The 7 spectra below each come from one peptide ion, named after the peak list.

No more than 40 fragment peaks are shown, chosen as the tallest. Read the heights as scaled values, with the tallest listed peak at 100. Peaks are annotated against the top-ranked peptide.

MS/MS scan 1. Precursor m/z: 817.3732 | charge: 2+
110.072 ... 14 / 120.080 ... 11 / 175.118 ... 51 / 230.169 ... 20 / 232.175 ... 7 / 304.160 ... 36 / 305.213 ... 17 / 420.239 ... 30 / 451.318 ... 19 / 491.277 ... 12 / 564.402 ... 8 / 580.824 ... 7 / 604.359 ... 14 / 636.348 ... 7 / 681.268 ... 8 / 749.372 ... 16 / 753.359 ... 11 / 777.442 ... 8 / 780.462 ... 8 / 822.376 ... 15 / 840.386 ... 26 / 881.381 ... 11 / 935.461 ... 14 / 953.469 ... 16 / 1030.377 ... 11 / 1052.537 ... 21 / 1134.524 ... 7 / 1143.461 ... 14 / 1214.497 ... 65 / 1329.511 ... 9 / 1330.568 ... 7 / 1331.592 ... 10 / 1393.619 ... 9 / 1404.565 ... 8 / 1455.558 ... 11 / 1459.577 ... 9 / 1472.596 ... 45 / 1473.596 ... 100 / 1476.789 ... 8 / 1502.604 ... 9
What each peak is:
- y1 +R, 175.118
- y2 +E, 304.160
- y5 +VC[+45.9877]E, 681.268
- y7 +SI, 881.381
- y8 +C[+45.9877], 1030.377
- y9 +L, 1143.461
- y10 +A, 1214.497
- b1 +[+304.2071]-D, 420.239
- b2 +A, 491.277
- b3 +L, 604.359
- b4 +C[+45.9877], 753.359
- b5 +S, 840.386
- b6 +I, 953.469
- b7 +V, 1052.537
- b9 +C[+45.9877]E, 1330.568
- b5-H2O, 822.376
- b6-H2O, 935.461
- whole tag, 305.213
Possible sequences: {"[+304.2071]-DALC[+45.9877]SIVC[+45.9877]EER": "90%"}
Source protein: Titin (Ttn, A2ASS6); Precursor neutral mass: 1632.732 Da

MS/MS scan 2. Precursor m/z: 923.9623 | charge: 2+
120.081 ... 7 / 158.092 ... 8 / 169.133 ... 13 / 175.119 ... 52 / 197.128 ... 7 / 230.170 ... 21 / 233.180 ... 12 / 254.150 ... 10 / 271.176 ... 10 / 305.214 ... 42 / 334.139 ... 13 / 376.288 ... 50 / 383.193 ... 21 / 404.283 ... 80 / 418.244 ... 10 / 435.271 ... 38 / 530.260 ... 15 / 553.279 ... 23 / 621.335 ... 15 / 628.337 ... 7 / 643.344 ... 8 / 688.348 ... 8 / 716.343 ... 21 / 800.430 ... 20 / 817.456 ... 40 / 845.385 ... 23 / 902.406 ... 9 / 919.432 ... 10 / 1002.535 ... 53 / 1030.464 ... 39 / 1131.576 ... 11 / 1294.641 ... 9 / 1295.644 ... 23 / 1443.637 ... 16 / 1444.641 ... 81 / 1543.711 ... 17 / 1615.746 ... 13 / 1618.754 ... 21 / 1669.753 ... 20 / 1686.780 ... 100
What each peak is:
- y1 +R, 175.119
- y3 +FI, 435.271
- y5 +GE, 621.335
- y7 +PV, 817.456
- y9 +GQ, 1002.535
- y10 +E, 1131.576
- y11 +Y, 1294.641
- y12 +C[+45.9877], 1443.637
- b1 +[+304.2071]-V, 404.283
- b2 +C[+45.9877], 553.279
- b3 +Y, 716.343
- b4 +E, 845.385
- b5 +G, 902.406
- b6 +Q, 1030.464
- y1-NH3, 158.092
- y2-NH3, 271.176
- y3-NH3, 418.244
- y7-NH3, 800.430
- a1, 376.288
- a3, 688.348
- int(PV-CO), 169.133
- int(PV), 197.128
- int(PVG), 254.150
- int(GEF), 334.139
- int(PVGE), 383.193
- int(PVGEF), 530.260
- int(PVGEFI), 643.344
- imm F, 120.081
- whole tag, 305.214
Possible sequences: {"[+304.2071]-VC[+45.9877]YEGQPVGEFIR": "90%"}
Source protein: Glycerol-3-phosphate dehydrogenase [NAD(+)], cytoplasmic (Gpd1, P13707); Precursor neutral mass: 1845.910 Da

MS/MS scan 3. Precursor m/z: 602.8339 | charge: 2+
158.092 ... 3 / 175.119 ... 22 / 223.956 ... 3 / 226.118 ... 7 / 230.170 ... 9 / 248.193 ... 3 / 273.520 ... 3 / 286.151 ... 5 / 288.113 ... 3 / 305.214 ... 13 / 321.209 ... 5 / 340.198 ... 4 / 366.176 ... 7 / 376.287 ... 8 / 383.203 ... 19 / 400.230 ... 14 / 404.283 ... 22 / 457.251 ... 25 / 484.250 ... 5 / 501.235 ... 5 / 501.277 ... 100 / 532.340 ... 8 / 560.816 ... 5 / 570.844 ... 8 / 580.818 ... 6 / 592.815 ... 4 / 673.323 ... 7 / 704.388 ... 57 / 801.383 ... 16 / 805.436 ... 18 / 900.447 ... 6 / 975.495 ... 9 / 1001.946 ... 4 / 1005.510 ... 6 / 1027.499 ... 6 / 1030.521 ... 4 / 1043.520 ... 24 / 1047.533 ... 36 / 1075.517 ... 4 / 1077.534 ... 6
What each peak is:
- y1 +R, 175.119
- y3 +PQ, 400.230
- y4 +T, 501.277
- y6 +GD, 673.323
- y7 +Q, 801.383
- b1 +[+304.2071]-V, 404.283
- b2 +Q, 532.340
- b4 +GD, 704.388
- b5 +T, 805.436
- y1-NH3, 158.092
- y2-NH3, 286.151
- y3-NH3, 383.203
- y4-NH3, 484.250
- a1, 376.287
- int(PQ), 226.118
- whole tag, 305.214
Possible sequences: {"[+304.2071]-VQGDTPQR": "99%"}
Mass error: +0.0 ppm; Source protein: Myosin light chain kinase 2, skeletal/cardiac muscle (Mylk2, Q8VCR8); Precursor neutral mass: 1203.653 Da

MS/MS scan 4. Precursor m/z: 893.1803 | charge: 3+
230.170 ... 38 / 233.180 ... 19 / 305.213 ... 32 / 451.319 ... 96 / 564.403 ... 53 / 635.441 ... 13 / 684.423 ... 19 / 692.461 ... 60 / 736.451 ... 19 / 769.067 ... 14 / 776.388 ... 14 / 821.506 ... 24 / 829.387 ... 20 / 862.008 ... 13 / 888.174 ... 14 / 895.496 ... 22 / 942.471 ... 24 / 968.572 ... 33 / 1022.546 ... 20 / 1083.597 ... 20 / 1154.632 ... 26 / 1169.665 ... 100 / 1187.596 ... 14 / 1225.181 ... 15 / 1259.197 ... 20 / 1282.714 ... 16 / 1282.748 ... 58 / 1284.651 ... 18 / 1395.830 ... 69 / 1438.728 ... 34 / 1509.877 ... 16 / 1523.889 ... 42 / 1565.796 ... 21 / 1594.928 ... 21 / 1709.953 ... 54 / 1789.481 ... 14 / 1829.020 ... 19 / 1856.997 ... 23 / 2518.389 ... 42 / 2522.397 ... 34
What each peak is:
- y1 +K[+304.2071], 451.319
- y2 +L, 564.403
- y3 +A, 635.441
- y4 +G, 692.461
- y5 +E, 821.506
- y6 +F, 968.572
- y7 +D, 1083.597
- y8 +A, 1154.632
- b5, 1169.665
- b6 +L, 1282.748
- b7 +L, 1395.830
- b8 +Q, 1523.889
- b9 +A, 1594.928
- b10 +D, 1709.953
- whole tag, 305.213
Possible sequences: {"[+304.2071]-TSK[+304.2071]EDLLQADFEGALK[+304.2071]": "99%"}
Mass error: +1.3 ppm; Source protein: Rab GTPase-activating protein 1-like (Rabgap1l, A6H6A9); Precursor neutral mass: 2676.519 Da

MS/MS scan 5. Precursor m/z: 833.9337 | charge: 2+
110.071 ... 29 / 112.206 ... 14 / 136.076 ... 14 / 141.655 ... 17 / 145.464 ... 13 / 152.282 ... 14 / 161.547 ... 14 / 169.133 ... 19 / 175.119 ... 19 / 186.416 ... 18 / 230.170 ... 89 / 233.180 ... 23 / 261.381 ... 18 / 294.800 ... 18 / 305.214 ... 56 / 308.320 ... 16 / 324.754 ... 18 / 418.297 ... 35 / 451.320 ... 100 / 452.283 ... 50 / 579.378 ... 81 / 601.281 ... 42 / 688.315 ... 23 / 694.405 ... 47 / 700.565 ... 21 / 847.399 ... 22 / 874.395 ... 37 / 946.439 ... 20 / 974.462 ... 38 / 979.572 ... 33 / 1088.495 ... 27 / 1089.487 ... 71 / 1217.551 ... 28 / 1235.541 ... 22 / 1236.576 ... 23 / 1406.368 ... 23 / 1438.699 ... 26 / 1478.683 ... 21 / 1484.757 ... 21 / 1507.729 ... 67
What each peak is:
- y1 +K[+304.2071], 451.320
- y2 +Q, 579.378
- y3 +D, 694.405
- y5 +WV, 979.572
- b1 +[+304.2071]-F, 452.283
- b2 +C[+45.9877], 601.281
- b3 +S, 688.315
- b4 +W, 874.395
- b6 +VD, 1088.495
- whole tag, 305.214
Possible sequences: {"[+304.2071]-FC[+45.9877]SWVDQK[+304.2071]": "90%"}
Source protein: Bisphosphoglycerate mutase (Bpgm, P15327); Precursor neutral mass: 1665.853 Da

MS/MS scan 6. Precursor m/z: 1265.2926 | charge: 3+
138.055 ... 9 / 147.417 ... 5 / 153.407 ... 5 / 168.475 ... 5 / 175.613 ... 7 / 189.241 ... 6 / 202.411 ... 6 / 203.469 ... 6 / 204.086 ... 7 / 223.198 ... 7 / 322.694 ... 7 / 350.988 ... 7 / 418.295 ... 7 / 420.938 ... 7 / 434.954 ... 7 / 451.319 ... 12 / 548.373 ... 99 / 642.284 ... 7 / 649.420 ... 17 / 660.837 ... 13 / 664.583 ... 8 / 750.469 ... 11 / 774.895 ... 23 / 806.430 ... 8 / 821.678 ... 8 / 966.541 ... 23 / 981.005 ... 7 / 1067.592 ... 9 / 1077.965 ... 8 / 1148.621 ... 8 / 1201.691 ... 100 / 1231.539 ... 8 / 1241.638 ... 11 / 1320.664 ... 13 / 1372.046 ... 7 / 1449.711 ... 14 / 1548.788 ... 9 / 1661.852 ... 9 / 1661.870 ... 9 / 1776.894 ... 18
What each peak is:
- y1 +K[+304.2071], 451.319
- y2 +P, 548.373
- y3 +T, 649.420
- y4 +T, 750.469
- y6 +SE, 966.541
- y7 +T, 1067.592
- b4, 806.430
- b7 +LTQ, 1148.621
- b9 +GD, 1320.664
- b9^2, 660.837
- b10 +E, 1449.711
- b11 +V, 1548.788
- b11^2, 774.895
- b12 +I, 1661.870
- b13 +D, 1776.894
Possible sequences: {"[+304.2071]-ERTDLTQGDEVIDTTSEAGETSSTSETTPK[+304.2071]": "90%"}
Mass error: +1.0 ppm; Source protein: E3 SUMO-protein ligase RanBP2 (Ranbp2, Q9ERU9); Precursor neutral mass: 3792.856 Da

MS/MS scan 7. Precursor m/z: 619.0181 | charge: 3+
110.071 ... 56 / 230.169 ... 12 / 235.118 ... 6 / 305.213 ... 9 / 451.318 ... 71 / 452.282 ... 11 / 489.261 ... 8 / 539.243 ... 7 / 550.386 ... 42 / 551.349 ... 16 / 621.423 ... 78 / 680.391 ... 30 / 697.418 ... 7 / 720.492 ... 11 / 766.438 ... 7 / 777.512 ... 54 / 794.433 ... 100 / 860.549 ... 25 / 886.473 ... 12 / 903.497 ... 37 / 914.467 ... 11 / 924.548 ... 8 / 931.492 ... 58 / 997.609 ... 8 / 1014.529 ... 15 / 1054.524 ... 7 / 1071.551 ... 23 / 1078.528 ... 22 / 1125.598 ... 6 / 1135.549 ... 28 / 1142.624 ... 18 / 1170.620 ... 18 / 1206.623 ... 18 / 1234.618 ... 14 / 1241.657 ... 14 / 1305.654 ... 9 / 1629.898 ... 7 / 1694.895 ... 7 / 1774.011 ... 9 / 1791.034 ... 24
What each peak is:
- y1 +K[+304.2071], 451.318
- y2 +V, 550.386
- y3 +A, 621.423
- y4 +V, 720.492
- y5 +G, 777.512
- y6 +M[+15.9949], 924.548
- b1 +[+304.2071]-F, 452.282
- b2 +V, 551.349
- b3 +E, 680.391
- b4 +N, 794.433
- b5 +H, 931.492
- b6 +M[+15.9949], 1078.528
- b7 +G, 1135.549
- b8 +V, 1234.618
- b9 +A, 1305.654
- y6-CH4SO, 860.549
- y7-CH4SO, 997.609
- b5-NH3, 914.467
- b6-CH4SO, 1014.529
- b7-CH4SO, 1071.551
- b8-CH4SO, 1170.620
- b9-CH4SO, 1241.657
- a4, 766.438
- a5, 903.497
- a8, 1206.623
- imm H, 110.071
- whole tag, 305.213
Possible sequences: {"[+304.2071]-FVENHM[+15.9949]GVAVK[+304.2071]": "99%"}
Mass error: +0.3 ppm; Source protein: Adenylosuccinate synthetase isozyme 1 (Adss1, P28650); Precursor neutral mass: 1854.032 Da

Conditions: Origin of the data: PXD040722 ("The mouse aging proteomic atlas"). The sample comes from Mus musculus. The peptides result from digestion with trypsin. Instrument used: Orbitrap Fusion Lumos.